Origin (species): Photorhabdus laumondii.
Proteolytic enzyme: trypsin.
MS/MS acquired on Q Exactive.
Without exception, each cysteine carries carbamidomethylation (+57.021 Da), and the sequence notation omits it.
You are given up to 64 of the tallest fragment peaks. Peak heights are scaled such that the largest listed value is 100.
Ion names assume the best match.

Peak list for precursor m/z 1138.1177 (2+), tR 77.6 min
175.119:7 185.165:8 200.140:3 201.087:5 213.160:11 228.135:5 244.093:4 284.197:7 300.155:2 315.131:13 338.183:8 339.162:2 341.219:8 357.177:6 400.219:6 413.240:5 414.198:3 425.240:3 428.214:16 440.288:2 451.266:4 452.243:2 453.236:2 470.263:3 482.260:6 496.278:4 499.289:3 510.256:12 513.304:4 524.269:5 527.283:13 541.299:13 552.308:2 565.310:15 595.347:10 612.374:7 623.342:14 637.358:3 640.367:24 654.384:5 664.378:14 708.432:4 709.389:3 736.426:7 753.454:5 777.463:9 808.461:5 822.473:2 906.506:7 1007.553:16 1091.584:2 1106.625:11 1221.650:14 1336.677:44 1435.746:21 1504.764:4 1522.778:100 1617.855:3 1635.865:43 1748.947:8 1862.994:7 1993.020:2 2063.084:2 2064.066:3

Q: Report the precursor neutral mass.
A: Neutral mass: 2274.221 Da; formula: (m/z − 1.00728) × 2.

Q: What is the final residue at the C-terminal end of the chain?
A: That is arginine (R).

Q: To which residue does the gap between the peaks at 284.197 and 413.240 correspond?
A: Gap: 129.043 | Match: glutamate (E) | Residue mass: 129.043

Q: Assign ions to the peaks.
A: {"175.119": "y1", "185.165": "a2", "200.140": "int. NL-CO", "201.087": "int. AE", "213.160": "b2", "228.135": "int. NL", "244.093": "int. EN", "284.197": "b3", "300.155": "int. VAE", "315.131": "int. AEN", "338.183": "y2", "339.162": "int. ENL-H2O", "341.219": "int. NLI", "357.177": "int. ENL", "413.240": "b4", "414.198": "int. VAEN", "428.214": "int. AENL", "440.288": "int. IVNL", "451.266": "y3", "470.263": "int. ENLI", "499.289": "a5", "510.256": "b5-NH3", "527.283": "b5", "565.310": "y4", "612.374": "a6", "623.342": "b6-NH3", "640.367": "b6", "664.378": "y5", "736.426": "b7-NH3", "753.454": "b7", "777.463": "y6", "822.473": "b8-H2O", "906.506": "y7", "1007.553": "y8", "1106.625": "y9", "1221.650": "y10", "1336.677": "y11", "1435.746": "y12", "1504.764": "y13-H2O", "1522.778": "y13", "1617.855": "y14-H2O", "1635.865": "y14", "1748.947": "y15", "1862.994": "y16", "2063.084": "y18", "2064.066": "y18 isotope"}

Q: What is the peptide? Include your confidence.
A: {"LVAENLISVDDVTEIVNLYR": "confident"}